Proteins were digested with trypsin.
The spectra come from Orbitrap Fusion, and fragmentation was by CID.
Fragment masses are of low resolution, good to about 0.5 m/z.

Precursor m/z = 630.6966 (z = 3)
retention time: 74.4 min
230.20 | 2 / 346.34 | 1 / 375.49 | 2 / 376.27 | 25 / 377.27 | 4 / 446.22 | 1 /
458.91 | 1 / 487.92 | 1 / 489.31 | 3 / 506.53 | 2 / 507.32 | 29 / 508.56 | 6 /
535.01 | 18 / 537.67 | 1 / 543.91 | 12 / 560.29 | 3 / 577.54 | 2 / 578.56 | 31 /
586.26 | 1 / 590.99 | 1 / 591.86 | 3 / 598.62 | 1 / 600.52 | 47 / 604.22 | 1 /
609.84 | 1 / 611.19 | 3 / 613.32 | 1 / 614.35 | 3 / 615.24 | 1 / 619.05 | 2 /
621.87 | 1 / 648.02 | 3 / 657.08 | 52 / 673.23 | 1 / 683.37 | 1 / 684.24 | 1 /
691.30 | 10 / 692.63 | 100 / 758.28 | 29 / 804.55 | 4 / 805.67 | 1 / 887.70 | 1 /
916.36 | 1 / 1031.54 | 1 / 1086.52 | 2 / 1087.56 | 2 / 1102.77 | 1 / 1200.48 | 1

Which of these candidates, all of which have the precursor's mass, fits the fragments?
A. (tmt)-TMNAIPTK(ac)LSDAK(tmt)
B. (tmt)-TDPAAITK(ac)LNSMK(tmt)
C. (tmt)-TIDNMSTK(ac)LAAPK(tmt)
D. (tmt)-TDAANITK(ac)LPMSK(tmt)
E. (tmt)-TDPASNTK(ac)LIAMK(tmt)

Answer: E

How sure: very strong
Labelled peaks: 376.27 -> y1; 507.32 -> y2; 578.56 -> y3; 691.30 -> y4; 804.55 -> y5; 614.35 -> b4; 1086.52 -> b8; 543.91 -> b8²⁺; 600.52 -> b9²⁺; 657.08 -> b10²⁺; 692.63 -> b11²⁺; 758.28 -> b12²⁺; 489.31 -> y2-H2O; 560.29 -> y3-H2O; 535.01 -> b8-H2O²⁺; 648.02 -> b10-H2O²⁺; 377.27 -> y1 M+1; 615.24 -> b4 M+1; 805.67 -> y5 M+1